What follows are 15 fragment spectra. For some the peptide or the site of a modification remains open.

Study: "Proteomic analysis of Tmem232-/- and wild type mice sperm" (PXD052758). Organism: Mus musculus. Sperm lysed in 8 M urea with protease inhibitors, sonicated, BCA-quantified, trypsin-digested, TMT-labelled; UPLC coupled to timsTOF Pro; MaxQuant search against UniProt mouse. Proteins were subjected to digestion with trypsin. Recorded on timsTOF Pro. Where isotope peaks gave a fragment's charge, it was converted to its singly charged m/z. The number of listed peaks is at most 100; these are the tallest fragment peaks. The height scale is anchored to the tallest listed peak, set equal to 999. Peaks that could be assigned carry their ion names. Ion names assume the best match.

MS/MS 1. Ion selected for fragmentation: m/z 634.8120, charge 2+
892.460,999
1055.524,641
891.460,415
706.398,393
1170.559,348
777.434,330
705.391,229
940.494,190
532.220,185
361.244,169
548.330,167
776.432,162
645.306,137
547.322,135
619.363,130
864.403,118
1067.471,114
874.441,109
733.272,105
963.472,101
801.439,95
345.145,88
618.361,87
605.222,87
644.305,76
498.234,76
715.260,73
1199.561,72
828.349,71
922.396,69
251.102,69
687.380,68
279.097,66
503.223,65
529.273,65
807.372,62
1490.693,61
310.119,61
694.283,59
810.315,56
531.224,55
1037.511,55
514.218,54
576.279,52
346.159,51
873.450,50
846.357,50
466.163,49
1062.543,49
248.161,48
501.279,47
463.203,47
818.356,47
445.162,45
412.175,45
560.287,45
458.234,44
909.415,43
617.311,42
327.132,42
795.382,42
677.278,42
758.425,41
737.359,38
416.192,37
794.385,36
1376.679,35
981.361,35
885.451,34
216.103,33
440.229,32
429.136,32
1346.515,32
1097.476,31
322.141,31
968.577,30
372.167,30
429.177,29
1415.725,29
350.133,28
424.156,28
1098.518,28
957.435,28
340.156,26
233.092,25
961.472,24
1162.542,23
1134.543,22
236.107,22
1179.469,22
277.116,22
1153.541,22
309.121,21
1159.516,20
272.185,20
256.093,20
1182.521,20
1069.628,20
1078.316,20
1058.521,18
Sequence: no reliable match

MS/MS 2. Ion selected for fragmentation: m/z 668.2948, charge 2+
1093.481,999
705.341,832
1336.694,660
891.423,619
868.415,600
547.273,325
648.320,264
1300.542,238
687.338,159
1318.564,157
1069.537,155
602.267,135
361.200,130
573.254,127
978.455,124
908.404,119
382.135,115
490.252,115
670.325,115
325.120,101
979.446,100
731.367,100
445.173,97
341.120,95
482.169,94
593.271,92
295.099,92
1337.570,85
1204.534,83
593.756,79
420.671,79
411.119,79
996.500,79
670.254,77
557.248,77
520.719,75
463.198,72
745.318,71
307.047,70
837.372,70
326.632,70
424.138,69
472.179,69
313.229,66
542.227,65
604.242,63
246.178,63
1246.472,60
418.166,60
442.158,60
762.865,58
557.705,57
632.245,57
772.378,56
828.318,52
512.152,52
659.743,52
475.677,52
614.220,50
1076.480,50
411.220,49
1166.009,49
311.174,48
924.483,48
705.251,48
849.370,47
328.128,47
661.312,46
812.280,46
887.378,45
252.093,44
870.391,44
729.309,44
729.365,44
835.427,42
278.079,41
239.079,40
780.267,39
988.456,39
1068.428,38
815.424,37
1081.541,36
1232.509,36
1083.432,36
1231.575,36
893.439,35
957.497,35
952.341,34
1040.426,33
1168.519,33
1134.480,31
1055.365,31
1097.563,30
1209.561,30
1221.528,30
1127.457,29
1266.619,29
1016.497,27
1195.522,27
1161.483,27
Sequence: not identified

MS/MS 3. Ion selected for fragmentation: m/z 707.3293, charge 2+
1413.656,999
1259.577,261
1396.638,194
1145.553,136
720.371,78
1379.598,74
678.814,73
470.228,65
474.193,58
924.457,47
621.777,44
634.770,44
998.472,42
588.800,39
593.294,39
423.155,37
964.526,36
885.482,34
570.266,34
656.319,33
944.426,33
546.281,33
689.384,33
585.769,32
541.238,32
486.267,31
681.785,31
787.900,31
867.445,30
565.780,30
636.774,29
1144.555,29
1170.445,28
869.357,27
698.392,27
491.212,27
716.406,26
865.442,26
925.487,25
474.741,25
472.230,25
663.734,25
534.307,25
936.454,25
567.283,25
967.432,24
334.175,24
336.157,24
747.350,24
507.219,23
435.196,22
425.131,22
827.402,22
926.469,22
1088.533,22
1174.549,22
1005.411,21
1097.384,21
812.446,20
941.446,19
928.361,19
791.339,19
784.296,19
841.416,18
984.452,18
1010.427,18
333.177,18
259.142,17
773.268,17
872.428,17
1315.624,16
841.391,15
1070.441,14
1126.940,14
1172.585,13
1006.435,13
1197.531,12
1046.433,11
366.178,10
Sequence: no reliable match

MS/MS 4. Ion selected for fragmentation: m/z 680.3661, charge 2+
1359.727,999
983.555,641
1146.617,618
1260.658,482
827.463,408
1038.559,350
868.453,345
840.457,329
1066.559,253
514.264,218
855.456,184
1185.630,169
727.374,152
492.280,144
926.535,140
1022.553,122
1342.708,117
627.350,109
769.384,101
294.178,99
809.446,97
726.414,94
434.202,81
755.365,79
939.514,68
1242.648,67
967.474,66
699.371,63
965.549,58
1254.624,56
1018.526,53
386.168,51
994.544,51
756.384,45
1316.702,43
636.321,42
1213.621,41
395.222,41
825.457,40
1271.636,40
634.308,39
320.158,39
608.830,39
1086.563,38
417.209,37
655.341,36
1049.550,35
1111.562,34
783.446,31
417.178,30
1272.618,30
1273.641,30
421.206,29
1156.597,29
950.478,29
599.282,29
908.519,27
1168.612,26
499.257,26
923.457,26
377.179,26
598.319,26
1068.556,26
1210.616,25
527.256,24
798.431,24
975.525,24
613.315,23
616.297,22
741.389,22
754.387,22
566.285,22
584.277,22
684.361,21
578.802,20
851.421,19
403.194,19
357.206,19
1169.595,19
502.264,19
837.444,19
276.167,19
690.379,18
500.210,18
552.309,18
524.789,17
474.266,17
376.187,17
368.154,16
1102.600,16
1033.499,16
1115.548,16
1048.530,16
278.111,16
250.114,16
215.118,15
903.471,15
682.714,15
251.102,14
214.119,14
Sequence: not identified

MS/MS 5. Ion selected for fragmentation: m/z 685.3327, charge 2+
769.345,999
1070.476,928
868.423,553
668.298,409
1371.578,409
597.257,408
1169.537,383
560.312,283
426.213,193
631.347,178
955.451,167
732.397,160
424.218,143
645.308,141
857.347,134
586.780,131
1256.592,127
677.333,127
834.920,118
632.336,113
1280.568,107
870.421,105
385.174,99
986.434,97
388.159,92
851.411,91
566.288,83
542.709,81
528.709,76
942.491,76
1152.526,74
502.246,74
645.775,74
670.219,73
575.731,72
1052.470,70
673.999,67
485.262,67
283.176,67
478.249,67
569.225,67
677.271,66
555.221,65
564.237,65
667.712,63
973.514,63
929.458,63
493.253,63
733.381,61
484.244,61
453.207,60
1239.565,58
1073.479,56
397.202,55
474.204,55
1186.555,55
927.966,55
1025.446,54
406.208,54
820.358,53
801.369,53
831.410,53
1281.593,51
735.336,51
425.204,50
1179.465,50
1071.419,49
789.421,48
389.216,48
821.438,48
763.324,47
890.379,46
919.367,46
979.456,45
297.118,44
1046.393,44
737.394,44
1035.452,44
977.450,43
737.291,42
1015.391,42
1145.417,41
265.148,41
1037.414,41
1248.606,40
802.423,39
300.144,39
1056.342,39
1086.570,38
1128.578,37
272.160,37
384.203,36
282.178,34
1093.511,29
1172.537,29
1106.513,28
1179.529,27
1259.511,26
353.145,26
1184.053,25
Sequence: no confident match

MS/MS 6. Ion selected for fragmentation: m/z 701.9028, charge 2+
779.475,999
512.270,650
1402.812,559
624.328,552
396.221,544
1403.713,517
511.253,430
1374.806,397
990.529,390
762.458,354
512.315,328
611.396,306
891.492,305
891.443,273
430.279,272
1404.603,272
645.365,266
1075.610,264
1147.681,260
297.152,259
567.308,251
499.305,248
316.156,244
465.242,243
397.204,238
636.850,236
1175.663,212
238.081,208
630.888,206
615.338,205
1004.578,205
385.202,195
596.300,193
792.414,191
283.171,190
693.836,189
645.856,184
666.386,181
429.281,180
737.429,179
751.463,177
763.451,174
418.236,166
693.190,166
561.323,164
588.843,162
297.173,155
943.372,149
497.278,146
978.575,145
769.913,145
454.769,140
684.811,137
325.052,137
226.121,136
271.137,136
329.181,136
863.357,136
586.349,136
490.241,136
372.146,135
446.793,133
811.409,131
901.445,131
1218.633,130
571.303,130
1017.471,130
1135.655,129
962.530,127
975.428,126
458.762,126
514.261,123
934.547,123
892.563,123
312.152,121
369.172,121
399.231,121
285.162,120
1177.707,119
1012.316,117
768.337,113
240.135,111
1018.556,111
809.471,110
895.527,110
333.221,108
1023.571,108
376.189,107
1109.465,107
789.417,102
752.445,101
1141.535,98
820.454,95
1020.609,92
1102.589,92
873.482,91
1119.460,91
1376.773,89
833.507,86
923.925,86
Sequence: unassigned

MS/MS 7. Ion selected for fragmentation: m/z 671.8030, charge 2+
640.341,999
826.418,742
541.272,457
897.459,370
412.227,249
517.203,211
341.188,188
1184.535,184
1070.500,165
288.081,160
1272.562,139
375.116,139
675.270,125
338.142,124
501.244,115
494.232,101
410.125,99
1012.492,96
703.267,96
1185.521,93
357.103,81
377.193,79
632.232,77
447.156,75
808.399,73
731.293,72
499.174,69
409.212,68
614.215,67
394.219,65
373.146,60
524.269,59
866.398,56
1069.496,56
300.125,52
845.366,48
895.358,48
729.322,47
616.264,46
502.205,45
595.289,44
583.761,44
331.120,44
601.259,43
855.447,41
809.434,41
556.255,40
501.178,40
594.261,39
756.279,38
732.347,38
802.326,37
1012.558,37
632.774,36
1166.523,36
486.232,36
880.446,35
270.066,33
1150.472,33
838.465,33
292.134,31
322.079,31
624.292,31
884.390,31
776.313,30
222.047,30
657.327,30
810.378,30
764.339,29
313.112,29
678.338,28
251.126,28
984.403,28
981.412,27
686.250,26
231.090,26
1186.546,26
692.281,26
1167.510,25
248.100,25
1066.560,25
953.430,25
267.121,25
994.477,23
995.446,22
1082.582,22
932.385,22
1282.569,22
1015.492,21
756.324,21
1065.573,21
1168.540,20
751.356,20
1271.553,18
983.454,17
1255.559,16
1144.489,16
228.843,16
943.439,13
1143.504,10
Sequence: not identified

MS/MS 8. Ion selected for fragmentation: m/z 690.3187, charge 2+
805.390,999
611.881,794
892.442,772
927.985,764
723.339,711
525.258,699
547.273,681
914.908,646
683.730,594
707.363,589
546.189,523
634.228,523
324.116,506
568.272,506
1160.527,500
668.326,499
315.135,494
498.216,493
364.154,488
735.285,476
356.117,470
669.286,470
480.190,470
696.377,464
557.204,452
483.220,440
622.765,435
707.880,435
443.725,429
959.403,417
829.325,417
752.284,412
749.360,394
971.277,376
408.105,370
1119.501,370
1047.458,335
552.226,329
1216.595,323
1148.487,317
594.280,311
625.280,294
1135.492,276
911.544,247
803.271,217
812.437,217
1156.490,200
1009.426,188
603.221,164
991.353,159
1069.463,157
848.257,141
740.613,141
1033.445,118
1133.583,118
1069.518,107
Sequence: no confident match

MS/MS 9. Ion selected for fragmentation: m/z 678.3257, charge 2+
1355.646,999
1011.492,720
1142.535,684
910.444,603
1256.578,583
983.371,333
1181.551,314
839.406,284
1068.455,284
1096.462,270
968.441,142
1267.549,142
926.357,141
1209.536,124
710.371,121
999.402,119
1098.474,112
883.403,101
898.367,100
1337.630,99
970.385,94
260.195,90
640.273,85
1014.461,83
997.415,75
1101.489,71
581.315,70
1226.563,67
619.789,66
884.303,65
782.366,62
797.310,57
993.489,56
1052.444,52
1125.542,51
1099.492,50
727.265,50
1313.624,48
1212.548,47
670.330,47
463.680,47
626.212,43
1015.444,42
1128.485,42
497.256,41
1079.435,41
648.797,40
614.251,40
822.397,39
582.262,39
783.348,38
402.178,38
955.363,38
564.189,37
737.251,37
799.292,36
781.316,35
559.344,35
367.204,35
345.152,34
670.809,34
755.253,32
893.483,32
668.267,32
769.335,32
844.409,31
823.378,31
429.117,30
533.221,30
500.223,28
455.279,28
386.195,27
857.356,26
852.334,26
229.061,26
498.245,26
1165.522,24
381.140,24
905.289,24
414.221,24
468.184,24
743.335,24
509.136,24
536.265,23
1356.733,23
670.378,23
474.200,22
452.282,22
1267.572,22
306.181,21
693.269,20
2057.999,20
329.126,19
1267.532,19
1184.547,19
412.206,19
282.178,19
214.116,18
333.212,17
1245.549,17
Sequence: no peptide assigned

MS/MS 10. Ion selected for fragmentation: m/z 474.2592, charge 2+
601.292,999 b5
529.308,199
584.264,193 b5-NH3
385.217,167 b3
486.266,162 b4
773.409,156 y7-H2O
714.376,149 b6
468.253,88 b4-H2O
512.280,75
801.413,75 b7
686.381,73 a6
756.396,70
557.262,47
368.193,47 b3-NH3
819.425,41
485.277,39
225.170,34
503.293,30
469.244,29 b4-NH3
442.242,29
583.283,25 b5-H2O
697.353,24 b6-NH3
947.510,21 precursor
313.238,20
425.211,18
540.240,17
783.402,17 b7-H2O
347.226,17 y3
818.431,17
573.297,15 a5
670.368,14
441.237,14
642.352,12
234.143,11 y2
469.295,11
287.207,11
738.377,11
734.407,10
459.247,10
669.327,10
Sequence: RIDTDLSK
Certainty: 0.75

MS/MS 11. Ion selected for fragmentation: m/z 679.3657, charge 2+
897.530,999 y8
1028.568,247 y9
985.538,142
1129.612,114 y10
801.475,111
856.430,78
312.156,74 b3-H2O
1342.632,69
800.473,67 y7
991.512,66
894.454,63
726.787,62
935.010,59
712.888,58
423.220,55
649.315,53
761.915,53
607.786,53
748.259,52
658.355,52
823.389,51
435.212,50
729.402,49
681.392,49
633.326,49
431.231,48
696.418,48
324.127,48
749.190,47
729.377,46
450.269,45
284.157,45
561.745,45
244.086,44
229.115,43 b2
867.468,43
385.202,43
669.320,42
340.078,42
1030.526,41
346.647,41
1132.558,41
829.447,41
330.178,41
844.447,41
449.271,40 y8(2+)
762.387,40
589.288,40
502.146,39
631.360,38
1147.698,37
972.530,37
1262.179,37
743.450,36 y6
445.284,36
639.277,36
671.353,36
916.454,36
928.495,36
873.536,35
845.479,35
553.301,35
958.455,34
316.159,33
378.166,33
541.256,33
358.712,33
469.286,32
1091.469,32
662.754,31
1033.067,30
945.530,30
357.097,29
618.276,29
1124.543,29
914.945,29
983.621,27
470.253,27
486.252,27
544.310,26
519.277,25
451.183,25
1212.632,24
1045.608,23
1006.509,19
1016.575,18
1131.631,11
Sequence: VETMPGLGWVLR
Certainty: 0.80

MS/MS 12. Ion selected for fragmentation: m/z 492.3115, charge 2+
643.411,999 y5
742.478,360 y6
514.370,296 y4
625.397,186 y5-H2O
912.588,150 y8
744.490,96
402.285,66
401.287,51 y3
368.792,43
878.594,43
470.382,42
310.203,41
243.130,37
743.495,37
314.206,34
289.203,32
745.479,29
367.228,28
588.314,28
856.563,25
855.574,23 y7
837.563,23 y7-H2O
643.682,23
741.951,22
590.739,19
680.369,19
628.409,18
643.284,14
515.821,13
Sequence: AGLVELLLR
Certainty: 0.98
Formula: C45H82N12O12; Protein match: Beta-2-syntrophin (Sntb2, Q61235); Protein's organism: Mus musculus; Order not shown by the fragments: L7-R9

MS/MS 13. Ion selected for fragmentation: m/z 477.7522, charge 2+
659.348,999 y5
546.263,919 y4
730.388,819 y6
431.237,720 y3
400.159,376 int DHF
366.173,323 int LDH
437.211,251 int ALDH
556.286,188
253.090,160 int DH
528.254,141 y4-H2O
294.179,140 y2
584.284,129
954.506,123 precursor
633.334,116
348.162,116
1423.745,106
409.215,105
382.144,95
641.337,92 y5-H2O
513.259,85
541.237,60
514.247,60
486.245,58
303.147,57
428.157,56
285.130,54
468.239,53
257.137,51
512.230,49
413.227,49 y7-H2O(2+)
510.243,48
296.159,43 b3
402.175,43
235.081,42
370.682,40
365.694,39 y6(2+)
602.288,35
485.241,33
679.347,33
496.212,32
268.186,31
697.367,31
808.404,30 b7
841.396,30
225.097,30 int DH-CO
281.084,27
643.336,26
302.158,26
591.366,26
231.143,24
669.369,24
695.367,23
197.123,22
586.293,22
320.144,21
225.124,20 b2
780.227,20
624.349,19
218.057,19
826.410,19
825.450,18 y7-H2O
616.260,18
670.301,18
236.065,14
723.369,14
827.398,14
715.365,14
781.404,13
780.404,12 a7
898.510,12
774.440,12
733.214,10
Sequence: [Gln->pyro-Glu]-QLALDHFK
Certainty: 0.95
Formula: C45H67N11O12; Protein match: Atlastin-3 (Atl3, Q91YH5); Protein's organism: Mus musculus; Order not shown by the fragments: Q1-L2

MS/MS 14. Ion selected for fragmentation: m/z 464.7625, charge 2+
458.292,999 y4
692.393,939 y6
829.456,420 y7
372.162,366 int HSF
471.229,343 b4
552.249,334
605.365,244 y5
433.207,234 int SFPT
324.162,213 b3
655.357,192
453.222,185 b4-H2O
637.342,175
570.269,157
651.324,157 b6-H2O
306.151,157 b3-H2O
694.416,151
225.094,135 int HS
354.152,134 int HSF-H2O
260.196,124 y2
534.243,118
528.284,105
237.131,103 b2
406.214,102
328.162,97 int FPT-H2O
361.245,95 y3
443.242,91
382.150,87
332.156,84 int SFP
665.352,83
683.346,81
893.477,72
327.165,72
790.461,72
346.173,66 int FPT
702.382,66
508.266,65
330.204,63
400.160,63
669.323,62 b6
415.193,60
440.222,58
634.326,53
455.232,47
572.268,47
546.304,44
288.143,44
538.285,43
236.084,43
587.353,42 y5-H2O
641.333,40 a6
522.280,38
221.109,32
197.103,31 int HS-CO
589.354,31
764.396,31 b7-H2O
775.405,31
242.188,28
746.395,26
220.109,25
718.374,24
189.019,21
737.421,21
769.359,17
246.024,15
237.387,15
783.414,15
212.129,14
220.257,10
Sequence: VHSFPTLK
Certainty: 0.95
Formula: C44H69N11O11; Protein match: Protein disulfide-isomerase (P4hb, P09103); Protein's organism: Mus musculus; Order not shown by the fragments: L7-K8

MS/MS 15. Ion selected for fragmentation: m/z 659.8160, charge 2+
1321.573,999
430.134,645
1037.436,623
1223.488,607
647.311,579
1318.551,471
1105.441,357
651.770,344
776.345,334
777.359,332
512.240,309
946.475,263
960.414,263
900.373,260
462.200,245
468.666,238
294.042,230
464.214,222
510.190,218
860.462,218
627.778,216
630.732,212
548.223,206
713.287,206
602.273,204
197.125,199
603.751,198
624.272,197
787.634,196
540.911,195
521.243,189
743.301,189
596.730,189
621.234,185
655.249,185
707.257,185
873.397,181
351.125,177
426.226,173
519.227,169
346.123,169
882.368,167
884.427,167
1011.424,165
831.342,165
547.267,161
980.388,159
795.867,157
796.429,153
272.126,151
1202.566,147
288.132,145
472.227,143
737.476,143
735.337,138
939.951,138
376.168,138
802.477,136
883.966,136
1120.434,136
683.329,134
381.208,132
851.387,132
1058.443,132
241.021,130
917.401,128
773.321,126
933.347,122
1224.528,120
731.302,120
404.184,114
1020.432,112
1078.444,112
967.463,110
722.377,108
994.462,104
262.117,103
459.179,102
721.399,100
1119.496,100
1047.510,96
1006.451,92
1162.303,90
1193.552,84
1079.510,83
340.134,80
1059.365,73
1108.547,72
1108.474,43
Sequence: unassigned